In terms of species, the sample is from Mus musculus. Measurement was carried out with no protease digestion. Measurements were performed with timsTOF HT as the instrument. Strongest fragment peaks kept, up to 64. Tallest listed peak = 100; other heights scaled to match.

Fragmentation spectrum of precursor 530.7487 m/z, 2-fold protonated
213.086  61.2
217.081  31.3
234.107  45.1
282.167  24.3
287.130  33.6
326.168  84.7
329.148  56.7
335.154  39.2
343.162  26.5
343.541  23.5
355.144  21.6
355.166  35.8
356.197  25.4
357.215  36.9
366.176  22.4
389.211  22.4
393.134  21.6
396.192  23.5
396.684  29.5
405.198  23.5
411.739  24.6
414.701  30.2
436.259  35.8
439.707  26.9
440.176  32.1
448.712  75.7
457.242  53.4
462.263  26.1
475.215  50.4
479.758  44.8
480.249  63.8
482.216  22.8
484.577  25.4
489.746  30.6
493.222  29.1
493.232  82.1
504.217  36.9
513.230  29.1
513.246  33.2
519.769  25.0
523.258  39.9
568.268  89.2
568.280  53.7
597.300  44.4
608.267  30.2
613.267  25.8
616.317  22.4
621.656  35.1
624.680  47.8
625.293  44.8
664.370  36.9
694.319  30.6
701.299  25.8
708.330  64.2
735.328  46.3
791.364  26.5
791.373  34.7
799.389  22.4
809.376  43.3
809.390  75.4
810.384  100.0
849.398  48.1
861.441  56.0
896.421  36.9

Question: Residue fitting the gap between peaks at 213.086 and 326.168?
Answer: For a gap of 113.082, the match is leucine or isoleucine (L/I), with residue mass 113.084.

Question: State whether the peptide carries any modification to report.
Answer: Nope.

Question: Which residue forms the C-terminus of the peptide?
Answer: That is glutamine (Q).

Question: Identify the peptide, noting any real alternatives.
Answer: {"PDIGGQGTTSQ": "99%"}

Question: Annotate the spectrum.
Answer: b6 at 568.268, b3 at 326.168, b8-H2O at 708.330, b2 at 213.086, y5-H2O at 475.215, y8 at 735.328, y2 at 234.107, b7 at 625.293, b9-H2O at 809.376, y3 at 335.154, y2-NH3 at 217.081, b7-NH3 at 608.267, y5 at 493.222, internal DIGG at 343.162

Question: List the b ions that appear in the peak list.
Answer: b2, b3, b6 and b7.

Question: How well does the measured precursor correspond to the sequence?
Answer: The expected m/z is 530.7489, making the error -0.4 ppm.

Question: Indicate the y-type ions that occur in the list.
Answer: y2, y3, y5 and y8.

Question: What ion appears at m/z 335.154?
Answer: Peak at m/z 335.154, assigned y3: the last 3 residues (TSQ), charge 1+.